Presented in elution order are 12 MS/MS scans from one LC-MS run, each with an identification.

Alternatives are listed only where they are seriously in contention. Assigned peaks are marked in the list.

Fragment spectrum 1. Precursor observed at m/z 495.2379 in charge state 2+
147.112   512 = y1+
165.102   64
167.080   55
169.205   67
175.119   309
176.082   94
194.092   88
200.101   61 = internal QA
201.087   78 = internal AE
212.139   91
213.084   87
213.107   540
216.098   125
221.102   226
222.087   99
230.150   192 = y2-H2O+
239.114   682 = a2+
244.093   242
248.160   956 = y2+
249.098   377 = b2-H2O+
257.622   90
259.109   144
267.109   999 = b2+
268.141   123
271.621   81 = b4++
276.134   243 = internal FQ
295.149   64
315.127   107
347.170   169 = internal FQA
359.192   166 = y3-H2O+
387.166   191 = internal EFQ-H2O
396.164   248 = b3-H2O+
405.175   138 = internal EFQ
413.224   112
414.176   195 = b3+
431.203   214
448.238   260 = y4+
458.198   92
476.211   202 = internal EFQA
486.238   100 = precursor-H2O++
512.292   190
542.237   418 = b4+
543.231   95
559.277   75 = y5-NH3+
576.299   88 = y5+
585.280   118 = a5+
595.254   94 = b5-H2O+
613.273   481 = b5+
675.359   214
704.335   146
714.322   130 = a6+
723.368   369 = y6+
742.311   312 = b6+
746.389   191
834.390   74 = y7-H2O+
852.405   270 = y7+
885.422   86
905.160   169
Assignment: HEFQAETK, 99%

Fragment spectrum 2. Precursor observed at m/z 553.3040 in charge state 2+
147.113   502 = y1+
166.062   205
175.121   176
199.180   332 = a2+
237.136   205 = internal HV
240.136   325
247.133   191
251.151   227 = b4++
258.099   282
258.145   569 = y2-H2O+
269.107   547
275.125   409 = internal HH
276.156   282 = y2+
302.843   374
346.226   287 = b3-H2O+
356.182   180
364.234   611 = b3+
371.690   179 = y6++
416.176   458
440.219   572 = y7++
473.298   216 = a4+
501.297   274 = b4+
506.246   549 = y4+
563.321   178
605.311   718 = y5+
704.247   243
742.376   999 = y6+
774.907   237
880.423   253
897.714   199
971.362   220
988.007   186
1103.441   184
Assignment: LLHHVTEEK, 99%

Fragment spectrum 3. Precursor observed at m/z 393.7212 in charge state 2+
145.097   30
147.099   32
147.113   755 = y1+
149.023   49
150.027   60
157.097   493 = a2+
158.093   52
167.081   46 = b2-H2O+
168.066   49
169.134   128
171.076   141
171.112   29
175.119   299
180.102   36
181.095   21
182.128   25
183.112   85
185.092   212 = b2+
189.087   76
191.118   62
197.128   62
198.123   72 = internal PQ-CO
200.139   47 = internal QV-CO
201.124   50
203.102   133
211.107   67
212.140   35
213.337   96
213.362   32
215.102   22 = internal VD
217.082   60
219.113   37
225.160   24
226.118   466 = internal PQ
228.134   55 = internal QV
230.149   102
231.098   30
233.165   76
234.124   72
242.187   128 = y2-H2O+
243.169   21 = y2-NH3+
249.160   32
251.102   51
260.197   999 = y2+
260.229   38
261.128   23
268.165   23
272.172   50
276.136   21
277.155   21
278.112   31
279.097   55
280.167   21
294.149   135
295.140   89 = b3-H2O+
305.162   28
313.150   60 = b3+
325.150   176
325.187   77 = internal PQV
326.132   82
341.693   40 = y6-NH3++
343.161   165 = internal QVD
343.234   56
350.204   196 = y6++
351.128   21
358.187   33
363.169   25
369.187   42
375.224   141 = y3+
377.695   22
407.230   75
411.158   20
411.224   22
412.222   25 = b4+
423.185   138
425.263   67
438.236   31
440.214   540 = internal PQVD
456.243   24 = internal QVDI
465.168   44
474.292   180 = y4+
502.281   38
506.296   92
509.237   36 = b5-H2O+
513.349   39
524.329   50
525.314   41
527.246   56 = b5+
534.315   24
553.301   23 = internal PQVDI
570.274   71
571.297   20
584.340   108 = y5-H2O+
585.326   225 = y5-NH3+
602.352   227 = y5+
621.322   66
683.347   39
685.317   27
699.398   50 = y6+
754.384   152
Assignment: SPQVDIK, 99%

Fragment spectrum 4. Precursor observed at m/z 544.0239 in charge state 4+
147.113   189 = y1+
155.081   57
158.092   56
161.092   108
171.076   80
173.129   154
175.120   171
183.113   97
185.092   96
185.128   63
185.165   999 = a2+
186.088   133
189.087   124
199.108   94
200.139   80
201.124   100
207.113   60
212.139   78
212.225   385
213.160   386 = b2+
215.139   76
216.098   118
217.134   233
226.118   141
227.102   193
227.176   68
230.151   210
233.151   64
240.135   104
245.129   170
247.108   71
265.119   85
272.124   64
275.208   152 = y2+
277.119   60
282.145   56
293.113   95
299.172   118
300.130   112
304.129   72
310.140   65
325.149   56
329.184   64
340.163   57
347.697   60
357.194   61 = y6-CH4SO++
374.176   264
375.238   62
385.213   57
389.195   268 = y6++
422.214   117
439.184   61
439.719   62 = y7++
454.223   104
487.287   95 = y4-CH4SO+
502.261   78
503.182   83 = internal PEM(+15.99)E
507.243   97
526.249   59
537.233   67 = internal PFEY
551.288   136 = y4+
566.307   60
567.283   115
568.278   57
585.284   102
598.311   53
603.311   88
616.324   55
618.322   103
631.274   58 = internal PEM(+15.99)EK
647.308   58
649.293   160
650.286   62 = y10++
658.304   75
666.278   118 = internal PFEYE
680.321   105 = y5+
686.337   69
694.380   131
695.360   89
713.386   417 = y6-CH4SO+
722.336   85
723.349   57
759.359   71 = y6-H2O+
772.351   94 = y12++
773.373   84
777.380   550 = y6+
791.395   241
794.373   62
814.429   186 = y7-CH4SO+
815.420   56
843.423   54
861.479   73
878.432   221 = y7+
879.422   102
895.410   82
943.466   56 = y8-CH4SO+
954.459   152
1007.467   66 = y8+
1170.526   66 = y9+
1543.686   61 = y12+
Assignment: VLSTTKPFEYETPEM(+15.99)EKK, 99%

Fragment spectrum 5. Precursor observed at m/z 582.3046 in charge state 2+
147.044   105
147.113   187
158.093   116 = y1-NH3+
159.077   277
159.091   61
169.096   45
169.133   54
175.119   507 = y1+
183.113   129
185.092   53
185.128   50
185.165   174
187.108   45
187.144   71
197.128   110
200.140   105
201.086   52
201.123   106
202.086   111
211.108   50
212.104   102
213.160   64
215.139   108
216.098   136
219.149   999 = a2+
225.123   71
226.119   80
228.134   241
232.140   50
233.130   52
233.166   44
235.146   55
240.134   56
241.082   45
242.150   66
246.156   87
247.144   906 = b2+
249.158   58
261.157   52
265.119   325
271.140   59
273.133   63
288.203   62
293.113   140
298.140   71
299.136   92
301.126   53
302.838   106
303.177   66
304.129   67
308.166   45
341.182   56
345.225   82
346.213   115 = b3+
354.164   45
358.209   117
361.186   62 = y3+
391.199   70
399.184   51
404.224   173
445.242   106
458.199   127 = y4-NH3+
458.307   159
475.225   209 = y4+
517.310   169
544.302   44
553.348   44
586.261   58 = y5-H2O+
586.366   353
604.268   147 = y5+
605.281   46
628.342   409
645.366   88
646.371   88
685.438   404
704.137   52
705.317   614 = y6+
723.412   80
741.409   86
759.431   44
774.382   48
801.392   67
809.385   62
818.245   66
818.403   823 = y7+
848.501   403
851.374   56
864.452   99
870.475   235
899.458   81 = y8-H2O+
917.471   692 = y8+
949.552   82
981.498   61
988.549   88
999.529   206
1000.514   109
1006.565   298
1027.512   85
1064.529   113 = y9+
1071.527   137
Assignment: VFVLTENGER, 99%

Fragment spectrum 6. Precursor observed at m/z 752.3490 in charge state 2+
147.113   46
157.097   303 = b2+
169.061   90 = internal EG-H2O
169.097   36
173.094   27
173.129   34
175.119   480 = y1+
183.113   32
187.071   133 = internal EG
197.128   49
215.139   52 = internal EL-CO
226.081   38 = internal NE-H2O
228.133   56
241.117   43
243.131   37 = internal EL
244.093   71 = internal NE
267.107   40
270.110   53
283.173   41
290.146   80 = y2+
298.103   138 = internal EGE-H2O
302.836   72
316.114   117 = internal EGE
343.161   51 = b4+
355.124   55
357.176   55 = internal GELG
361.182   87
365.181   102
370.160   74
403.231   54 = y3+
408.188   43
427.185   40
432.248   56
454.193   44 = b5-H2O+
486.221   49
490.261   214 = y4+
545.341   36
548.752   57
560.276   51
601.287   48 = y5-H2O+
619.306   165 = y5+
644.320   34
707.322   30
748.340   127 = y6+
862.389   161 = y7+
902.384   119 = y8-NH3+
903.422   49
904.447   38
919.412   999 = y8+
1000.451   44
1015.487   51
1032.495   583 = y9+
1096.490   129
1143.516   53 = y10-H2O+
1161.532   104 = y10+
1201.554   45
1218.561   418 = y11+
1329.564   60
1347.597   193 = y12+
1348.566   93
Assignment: GVEGELGNEESLDR, 99%

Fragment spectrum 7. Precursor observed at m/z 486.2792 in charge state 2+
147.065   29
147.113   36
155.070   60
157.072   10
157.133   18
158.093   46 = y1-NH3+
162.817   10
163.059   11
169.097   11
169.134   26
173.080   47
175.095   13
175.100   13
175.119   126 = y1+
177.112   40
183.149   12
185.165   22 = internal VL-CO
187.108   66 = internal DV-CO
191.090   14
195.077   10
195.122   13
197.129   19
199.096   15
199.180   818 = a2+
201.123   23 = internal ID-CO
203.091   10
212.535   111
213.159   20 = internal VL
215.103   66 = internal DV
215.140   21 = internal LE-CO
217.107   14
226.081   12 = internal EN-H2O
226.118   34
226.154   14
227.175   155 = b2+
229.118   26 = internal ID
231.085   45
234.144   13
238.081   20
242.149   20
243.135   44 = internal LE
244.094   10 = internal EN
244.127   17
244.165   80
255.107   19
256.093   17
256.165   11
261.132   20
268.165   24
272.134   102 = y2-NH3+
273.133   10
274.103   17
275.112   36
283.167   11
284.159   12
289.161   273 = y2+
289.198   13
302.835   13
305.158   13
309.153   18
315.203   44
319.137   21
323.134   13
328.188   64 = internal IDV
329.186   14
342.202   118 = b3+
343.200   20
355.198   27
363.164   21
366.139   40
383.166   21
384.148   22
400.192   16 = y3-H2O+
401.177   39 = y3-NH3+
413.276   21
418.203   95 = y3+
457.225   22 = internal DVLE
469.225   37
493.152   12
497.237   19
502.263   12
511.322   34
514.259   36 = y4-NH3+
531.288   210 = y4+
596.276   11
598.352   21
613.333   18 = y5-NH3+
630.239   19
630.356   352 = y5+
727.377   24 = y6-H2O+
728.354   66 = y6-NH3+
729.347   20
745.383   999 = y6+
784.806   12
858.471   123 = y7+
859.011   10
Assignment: LIDVLENR, 99%

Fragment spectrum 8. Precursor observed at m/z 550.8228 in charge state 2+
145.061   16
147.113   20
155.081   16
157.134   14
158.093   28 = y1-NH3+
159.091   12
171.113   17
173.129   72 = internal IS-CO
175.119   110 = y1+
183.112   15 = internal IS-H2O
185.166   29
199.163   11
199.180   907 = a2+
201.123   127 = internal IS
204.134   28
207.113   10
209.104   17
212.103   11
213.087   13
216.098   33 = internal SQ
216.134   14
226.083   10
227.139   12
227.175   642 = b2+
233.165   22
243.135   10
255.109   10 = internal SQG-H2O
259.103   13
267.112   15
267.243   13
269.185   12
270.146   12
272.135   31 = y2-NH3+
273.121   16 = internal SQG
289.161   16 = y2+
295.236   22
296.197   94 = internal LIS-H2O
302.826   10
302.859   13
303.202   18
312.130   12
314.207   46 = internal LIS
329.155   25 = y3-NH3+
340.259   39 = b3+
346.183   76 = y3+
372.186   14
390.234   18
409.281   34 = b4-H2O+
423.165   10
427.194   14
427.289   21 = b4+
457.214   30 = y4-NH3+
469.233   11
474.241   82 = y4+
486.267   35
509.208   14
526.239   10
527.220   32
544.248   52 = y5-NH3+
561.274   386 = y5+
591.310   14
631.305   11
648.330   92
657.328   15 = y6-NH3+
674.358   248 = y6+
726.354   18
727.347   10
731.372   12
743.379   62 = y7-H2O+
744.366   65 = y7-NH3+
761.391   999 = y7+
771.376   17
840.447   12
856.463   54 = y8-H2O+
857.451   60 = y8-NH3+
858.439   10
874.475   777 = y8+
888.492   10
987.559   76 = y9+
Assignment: LLISLSQGNR, 99%

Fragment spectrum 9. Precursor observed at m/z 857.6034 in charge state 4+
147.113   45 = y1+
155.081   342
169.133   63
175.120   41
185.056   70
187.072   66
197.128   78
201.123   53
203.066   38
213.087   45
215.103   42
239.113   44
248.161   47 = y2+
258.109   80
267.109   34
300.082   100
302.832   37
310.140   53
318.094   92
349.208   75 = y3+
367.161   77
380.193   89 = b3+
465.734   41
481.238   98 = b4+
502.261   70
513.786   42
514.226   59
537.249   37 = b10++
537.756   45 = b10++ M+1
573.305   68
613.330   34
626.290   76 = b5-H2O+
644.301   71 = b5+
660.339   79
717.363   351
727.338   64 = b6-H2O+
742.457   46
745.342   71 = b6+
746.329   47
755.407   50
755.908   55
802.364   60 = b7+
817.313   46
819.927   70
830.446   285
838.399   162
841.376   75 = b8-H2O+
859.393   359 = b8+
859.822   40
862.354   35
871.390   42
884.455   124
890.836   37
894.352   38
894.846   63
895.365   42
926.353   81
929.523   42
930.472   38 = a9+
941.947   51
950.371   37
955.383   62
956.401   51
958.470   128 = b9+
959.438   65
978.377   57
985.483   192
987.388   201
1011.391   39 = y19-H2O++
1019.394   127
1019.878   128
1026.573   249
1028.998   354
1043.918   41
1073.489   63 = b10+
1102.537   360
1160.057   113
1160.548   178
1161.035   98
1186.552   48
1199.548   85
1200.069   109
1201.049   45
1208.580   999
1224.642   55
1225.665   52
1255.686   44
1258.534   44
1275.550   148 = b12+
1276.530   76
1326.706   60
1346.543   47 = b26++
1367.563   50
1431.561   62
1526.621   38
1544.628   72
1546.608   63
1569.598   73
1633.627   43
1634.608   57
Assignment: IEHTYTGGVDSDLGEAM(+15.99)SDCDPDGPLM(+15.99)CHTTK, 85%

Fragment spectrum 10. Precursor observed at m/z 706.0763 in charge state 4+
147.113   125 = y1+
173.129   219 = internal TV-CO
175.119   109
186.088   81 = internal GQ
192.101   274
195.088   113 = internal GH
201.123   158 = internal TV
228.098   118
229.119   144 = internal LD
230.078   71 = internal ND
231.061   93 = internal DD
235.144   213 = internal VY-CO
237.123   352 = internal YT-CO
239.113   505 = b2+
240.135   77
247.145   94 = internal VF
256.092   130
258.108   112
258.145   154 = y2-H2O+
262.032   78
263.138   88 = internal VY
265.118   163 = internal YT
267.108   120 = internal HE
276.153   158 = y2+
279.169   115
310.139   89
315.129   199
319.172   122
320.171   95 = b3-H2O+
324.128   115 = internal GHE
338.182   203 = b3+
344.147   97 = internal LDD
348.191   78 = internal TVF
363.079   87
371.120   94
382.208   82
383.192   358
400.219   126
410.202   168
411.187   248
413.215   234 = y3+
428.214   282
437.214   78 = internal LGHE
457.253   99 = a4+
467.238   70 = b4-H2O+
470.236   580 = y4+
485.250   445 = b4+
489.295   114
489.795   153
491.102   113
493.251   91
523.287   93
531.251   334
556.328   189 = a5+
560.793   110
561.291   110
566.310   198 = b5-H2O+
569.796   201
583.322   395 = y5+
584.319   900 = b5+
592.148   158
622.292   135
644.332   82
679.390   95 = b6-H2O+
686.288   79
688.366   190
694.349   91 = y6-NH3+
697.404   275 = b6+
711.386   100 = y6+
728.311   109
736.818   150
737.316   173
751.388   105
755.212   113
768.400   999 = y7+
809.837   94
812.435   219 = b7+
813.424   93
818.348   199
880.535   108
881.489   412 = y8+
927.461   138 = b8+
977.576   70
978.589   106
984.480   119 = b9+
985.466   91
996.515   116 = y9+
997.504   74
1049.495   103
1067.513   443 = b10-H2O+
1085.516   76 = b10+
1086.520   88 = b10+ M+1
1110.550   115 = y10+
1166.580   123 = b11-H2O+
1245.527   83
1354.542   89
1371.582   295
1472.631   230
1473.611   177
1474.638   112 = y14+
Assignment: HTVFVLDDGTVYTCGCNDLGQLGHEK, 99%

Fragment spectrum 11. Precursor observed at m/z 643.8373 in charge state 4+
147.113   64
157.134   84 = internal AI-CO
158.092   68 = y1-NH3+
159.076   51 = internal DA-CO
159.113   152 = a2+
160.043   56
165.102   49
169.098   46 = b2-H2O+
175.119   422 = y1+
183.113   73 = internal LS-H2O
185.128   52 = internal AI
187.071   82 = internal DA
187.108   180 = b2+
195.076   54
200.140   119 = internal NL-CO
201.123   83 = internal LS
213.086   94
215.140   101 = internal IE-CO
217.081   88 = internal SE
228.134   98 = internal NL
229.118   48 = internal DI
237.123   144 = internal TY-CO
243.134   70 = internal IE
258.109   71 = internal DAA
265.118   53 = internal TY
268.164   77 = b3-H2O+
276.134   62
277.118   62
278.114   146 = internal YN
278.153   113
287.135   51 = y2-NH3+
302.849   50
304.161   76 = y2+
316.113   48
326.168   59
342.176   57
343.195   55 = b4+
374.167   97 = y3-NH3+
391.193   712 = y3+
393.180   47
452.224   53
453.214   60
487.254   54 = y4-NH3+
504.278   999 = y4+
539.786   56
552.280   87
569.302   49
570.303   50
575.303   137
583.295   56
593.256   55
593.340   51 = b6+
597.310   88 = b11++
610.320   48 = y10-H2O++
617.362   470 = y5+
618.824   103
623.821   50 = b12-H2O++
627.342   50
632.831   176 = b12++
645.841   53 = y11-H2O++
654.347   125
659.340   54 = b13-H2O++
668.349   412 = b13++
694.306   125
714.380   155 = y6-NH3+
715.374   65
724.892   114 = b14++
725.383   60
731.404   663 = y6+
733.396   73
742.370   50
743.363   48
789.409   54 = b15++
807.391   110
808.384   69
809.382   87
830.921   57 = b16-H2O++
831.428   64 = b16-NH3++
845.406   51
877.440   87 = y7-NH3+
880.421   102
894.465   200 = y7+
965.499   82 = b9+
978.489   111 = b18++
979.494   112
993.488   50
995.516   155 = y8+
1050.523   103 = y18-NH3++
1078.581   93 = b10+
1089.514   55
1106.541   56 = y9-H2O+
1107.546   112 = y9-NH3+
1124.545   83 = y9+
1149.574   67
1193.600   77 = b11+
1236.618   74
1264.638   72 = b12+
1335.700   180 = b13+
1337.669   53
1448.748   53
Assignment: VSVGIHKEDIDAAIETYNLLSER, 99%
Likely co-fragmented peptide: QNVQVFEFQLTAEDMK (3+, m/z 642.98): y1+ 147.113, y2+ 278.153, b3+ 342.176, y3+ 393.180, b5+ 569.302, y5+ 593.256, y6+ 694.306, y7+ 807.391

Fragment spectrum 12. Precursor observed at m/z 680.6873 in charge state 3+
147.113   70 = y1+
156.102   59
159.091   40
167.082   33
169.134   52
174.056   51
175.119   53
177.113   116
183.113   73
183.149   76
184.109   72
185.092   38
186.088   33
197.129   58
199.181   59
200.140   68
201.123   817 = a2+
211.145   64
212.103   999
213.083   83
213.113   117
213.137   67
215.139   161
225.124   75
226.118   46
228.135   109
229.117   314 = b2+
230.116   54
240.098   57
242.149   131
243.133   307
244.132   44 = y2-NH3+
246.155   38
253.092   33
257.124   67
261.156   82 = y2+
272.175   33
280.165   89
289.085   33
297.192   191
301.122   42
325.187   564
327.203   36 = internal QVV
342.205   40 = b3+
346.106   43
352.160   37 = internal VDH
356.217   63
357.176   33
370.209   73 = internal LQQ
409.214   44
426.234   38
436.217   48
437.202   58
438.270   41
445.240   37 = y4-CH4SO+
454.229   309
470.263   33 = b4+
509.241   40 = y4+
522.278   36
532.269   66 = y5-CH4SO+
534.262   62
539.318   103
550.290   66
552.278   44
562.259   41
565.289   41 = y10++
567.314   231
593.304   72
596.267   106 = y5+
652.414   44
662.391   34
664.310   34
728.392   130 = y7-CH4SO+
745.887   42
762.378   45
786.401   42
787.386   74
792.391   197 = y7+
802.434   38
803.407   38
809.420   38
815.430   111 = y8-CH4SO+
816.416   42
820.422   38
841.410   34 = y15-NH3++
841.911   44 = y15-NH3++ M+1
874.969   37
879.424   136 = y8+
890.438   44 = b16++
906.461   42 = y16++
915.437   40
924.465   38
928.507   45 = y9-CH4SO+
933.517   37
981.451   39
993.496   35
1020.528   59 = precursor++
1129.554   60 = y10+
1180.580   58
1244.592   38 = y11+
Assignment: DILQQVVDHLSPVSTM(+15.99)NK, 99%

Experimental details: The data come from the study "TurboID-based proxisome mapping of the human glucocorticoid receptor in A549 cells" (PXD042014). Material from Homo sapiens was analysed. Enzymatic digestion was performed using trypsin. Setup: Q Exactive HF, HCD.